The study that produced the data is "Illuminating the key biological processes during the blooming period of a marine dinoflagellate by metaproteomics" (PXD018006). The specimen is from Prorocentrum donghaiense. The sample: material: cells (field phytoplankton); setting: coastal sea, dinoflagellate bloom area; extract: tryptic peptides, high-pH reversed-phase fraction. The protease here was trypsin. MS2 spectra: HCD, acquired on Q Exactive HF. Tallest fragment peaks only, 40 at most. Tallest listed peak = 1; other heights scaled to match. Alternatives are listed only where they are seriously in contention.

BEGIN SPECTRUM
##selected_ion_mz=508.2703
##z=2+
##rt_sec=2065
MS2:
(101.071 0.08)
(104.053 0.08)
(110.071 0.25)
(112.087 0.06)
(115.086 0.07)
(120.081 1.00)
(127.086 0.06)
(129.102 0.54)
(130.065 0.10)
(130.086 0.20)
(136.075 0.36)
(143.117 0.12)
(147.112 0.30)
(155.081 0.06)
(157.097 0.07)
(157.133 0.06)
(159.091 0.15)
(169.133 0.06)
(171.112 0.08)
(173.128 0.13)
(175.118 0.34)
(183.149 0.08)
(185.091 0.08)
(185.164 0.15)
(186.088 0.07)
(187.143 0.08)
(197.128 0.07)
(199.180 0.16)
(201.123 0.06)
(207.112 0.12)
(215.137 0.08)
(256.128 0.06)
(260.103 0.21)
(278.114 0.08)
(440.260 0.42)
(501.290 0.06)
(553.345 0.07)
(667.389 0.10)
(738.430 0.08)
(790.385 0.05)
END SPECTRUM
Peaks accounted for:
mz,ion
112.087,imm(R-NH3)
120.081,imm(F)
175.118,y1
260.103,b2-H2O
278.114,b2
440.260,y4
553.345,y5
667.389,y6
738.430,y7
Best match: [+43.0058]-SFANLPPAR (prob. 0.85)
Modified residues: carbamylation on the N-terminus | Molecular formula: C45H70N14O13 | Theoretical neutral mass: 1014.5247 Da | Error: +1.3 ppm | Matched intensity: 38% | Backbone bonds with an ion: 5 of 8 | Neutral mass: 1014.526 Da | Order not fixed by the main ion series: S1-F2, P6-A8